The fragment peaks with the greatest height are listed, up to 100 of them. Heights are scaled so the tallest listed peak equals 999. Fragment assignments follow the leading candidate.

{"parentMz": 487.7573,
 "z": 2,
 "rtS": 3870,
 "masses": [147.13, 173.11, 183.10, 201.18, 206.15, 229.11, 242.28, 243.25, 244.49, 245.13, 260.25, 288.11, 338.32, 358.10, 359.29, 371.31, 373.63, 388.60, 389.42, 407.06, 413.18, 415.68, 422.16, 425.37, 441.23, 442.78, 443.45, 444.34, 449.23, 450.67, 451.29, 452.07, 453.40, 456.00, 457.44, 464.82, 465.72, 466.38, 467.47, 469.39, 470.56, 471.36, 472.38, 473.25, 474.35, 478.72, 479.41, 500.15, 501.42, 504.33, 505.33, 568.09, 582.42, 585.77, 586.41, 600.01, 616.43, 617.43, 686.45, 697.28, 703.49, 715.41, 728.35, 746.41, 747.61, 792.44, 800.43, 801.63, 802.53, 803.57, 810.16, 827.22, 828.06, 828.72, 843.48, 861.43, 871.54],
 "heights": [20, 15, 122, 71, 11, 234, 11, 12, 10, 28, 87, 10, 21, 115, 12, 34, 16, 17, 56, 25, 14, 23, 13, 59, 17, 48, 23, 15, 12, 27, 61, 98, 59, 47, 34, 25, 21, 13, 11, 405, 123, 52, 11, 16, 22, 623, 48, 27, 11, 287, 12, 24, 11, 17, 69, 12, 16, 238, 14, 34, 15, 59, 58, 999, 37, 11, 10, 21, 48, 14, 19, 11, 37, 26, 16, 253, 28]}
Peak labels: y1 = 147.13; y2 = 260.25; y3 = 389.42; y4 = 504.33; y5 = 617.43; y6 = 746.41; y7 = 861.43; b2 = 229.11; b3 = 358.10; b5 = 586.41; b6 = 715.41; y3-18 = 371.31; y6-18 = 728.35; b4-18 = 453.40; b6-18 = 697.28; a2 = 201.18; precursor-18(2+) = 478.72; b3+i = 359.29; y4+i = 505.33; y6+i = 747.61
Putative peptide: LDELDEIK
Estimated probability: 0.60
Lower-ranked matches: IDELDELK (confidence 0.35)
These differ only by I and L, which have the same mass.

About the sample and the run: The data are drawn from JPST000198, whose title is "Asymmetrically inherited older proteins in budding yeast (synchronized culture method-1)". The biological material was derived from Saccharomyces cerevisiae. Recorded for this sample: material: mother cells; treatment: alpha-factor synchronization; time: one cell cycle after G1 release; fraction: fraction 1. The proteins were cleaved with trypsin. Mass spectrometer: LTQ Orbitrap. MS2 resolution: low (0.5 m/z tolerance).